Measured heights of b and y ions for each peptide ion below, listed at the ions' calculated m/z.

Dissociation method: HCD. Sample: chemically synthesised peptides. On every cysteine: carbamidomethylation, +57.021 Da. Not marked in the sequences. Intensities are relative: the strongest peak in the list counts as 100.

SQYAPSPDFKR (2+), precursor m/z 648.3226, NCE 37
{175.119, 15} (y1)
{216.098, 100} (b2)
{303.214, 2} (y2)
{331.685, 5} (y5^2)
{375.201, 2} (y6^2)
{379.161, 28} (b3)
{423.727, 5} (y7^2)
{450.198, 1} (b4)
{450.282, 26} (y3)
{459.246, 1} (y8^2)
{565.309, 2} (y4)
{662.362, 15} (y5)
{749.394, 8} (y6)
{846.447, 81} (y7)
{917.484, 21} (y8)
{1080.547, 20} (y9)

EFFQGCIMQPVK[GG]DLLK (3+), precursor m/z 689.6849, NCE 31
{147.113, 11} (y1)
{260.197, 6} (y2)
{277.118, 14} (b2)
{373.281, 4} (y3)
{463.787, 37} (y7^2)
{488.308, 7} (y4)
{552.245, 2} (b4)
{593.337, 3} (y9^2)
{729.894, 3} (y11^2)
{730.446, 15} (y5)
{758.405, 13} (y12^2)
{769.297, 5} (b6)
{822.434, 6} (y13^2)
{829.514, 3} (y6)
{882.381, 6} (b7)
{895.968, 8} (y14^2)
{926.567, 100} (y7)
{1054.625, 14} (y8)
{1185.666, 13} (y9)

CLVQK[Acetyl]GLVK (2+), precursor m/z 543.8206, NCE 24
{147.113, 32} (y1)
{246.181, 12} (y2)
{274.122, 61} (b2)
{373.190, 34} (b3)
{407.263, 5} (y7^2)
{416.287, 15} (y4)
{501.249, 3} (b4)
{586.392, 19} (y5)
{714.451, 55} (y6)
{813.519, 100} (y7)
{841.460, 5} (b7)
{926.603, 5} (y8)
{940.528, 14} (b8)

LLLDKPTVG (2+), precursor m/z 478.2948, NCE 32
{175.108, 7} (y2)
{227.175, 62} (b2)
{276.155, 4} (y3)
{340.259, 2} (b3)
{365.211, 2} (y7^2)
{373.208, 100} (y4)
{455.286, 2} (b4)
{501.303, 25} (y5)
{616.330, 41} (y6)
{729.414, 89} (y7)
{781.482, 7} (b7)
{842.498, 15} (y8)

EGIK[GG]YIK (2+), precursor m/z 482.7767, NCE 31
{147.113, 100} (y1)
{187.071, 12} (b2)
{260.197, 42} (y2)
{333.203, 3} (y4^2)
{389.745, 11} (y5^2)
{418.255, 3} (y6^2)
{423.260, 84} (y3)
{542.293, 2} (b4)
{665.398, 63} (y4)
{705.357, 6} (b5)
{778.482, 11} (y5)
{818.441, 3} (b6)
{835.504, 16} (y6)

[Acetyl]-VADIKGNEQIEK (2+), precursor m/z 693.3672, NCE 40
{147.113, 67} (y1)
{213.123, 87} (b2)
{276.155, 46} (y2)
{328.150, 100} (b3)
{389.239, 30} (y3)
{441.234, 16} (b4)
{473.254, 18} (y8^2)
{517.298, 14} (y4)
{626.351, 10} (b6)
{646.341, 9} (y5)
{740.394, 8} (b7)
{760.384, 7} (y6)
{817.405, 61} (y7)
{869.436, 11} (b8)
{945.500, 36} (y8)
{997.495, 7} (b9)
{1058.584, 6} (y9)

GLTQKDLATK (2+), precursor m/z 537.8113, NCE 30
{147.113, 85} (y1)
{171.113, 3} (b2)
{248.160, 100} (y2)
{319.198, 42} (y3)
{322.174, 4} (b6^2)
{378.716, 5} (b7^2)
{432.282, 80} (y4)
{464.759, 14} (b9^2)
{528.314, 9} (b5)
{547.309, 25} (y5)
{643.341, 86} (b6)
{756.425, 37} (b7)
{827.462, 79} (b8)
{928.510, 62} (b9)

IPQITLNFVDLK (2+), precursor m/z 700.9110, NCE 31
{147.113, 16} (y1)
{211.144, 14} (b2)
{260.197, 39} (y2)
{339.203, 43} (b3)
{375.224, 17} (y3)
{452.287, 8} (b4)
{474.292, 8} (y4)
{553.334, 6} (b5)
{595.843, 2} (y10^2)
{621.361, 8} (y5)
{644.369, 100} (y11^2)
{666.419, 2} (b6)
{735.404, 17} (y6)
{780.461, 3} (b7)
{848.488, 14} (y7)
{927.530, 2} (b8)
{949.535, 44} (y8)
{1026.598, 1} (b9)
{1062.619, 40} (y9)
{1141.625, 6} (b10)
{1190.678, 17} (y10)
{1287.731, 5} (y11)